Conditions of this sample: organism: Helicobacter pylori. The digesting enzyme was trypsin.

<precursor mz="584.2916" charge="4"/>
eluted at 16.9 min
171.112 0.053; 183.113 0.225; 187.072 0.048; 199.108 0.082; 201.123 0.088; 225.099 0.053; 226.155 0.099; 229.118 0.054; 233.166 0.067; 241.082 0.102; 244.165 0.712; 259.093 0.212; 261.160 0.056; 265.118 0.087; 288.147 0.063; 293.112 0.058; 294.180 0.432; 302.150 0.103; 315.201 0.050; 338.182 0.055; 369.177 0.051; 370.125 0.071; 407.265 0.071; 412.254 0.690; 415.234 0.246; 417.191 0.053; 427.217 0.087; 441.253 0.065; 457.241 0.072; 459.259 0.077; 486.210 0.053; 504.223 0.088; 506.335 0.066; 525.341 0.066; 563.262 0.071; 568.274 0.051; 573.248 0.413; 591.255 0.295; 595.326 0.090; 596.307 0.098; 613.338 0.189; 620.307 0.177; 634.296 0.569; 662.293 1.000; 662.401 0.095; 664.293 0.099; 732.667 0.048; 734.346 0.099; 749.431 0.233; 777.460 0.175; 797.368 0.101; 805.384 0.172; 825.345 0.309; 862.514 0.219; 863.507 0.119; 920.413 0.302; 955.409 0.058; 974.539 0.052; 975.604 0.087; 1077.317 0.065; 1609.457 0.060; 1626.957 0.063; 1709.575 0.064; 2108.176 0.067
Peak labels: y2 at 244.17, y3 at 315.20, y4 at 412.25, y5 at 525.34, y6 at 662.40, y7 at 749.43, y8 at 862.51, y9 at 975.60, b2 at 288.15, b3 at 417.19, b4 at 504.22, b5 at 591.26, b6 at 662.29, b7 at 825.35, y2-18 at 226.16, b4-18 at 486.21, b5-18 at 573.25, a5 at 563.26, a6 at 634.30, a7 at 797.37, internal-LS-18 at 183.11, internal-LS at 201.12, internal-SH at 225.10, internal-FL-28 at 233.17, internal-EE-18 at 241.08, internal-EE at 259.09, internal-FL at 261.16, internal-YE-28 at 265.12, internal-YE at 293.11, internal-LSH at 338.18, y8 isotope at 863.51
Call: RMESSAYEEEFLLSHIPAPK (99%)
Formula: C104H160N26O33S | Theoretical neutral mass: 2333.1362 Da | Precursor error: +0.5 ppm | Explained intensity: 65% | Bond coverage: 14 of 19 | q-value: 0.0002 | Source protein: ATP-dependent Clp protease ATP-binding subunit ClpX (clpX, A0ABD6QWW0) | Residues: 70-89 | Precursor neutral mass: 2333.137 Da | Order not shown by the fragments: R1-M2, E8-F11, P19-K20